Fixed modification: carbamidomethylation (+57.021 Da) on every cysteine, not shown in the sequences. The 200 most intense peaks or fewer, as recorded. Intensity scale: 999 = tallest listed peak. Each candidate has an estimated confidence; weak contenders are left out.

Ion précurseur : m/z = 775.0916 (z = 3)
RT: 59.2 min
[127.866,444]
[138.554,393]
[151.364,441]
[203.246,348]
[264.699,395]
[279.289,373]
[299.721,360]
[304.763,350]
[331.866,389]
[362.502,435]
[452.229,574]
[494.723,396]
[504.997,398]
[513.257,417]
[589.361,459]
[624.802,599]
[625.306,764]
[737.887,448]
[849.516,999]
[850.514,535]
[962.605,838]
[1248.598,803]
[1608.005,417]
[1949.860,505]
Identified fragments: b4 at 452.23, y5 at 589.36, b11++ at 624.80, b11++ M+1 at 625.31, b13++ at 737.89, y7 at 849.52, y7 M+1 at 850.51, y8 at 962.61, b11 at 1248.60
Proposed peptide: VTHNPKPTEDEILFILTEVK (90%)
PTMs: none | Error: +2.5 ppm | Explained intensity: 50% | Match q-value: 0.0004 | Organism: Trichoplusia ni | Residues whose order the peaks leave open: V1-N4, P5-E11, F14-I15, L16-K20

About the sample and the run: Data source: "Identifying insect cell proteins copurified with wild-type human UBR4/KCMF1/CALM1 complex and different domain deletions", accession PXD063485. Organism(s): Trichoplusia ni. Sample details: strain: High Five cells; material: purified recombinant human UBR4/KCMF1/CALM1 complex with copurified insect proteins; extract: HisTrap affinity and size-exclusion purification. Proteins were cut into peptides with trypsin. Instrument: Orbitrap Exploris 480 (fragmentation by HCD).